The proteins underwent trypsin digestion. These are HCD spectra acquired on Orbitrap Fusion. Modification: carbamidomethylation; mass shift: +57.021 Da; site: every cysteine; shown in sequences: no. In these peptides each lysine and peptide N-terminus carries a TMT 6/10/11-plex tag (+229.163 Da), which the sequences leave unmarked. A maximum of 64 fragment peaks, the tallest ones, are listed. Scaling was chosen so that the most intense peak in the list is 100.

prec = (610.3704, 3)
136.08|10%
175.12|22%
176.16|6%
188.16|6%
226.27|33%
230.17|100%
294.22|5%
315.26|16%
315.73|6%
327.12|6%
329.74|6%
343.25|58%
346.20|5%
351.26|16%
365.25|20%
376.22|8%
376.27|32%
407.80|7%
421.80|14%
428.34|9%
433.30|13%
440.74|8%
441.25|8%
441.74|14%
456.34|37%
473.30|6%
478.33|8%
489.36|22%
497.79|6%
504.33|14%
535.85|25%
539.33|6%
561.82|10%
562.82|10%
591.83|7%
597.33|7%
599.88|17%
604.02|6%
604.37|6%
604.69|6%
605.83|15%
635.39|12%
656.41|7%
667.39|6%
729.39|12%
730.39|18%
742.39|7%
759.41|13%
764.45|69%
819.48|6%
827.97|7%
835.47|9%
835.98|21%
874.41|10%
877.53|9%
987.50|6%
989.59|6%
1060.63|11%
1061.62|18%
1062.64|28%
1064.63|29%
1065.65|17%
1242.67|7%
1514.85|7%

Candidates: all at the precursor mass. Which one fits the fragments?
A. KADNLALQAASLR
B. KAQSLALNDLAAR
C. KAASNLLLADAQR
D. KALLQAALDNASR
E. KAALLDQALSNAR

Pick E, KAALLDQALSNAR. Totals of matched b and y ions: 4 for A, 4 for B, 5 for C, 4 for D and 12 for E.

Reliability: 99%
Fragment matches: {"175.12": "y1 +R", "759.41": "y7", "987.50": "y9 +LD", "1242.67": "y12 +AAL", "294.22": "b1++ +K", "329.74": "b2++ +A", "365.25": "b3++ +A", "421.80": "b4++ +L", "478.33": "b5++ +L", "535.85": "b6++ +D", "599.88": "b7++ +Q", "635.39": "b8++ +A", "742.39": "y7-NH3", "819.48": "b12-NH3++", "604.37": "prec-H2O+++", "604.69": "prec-NH3+++", "230.17": "cleaved tag"}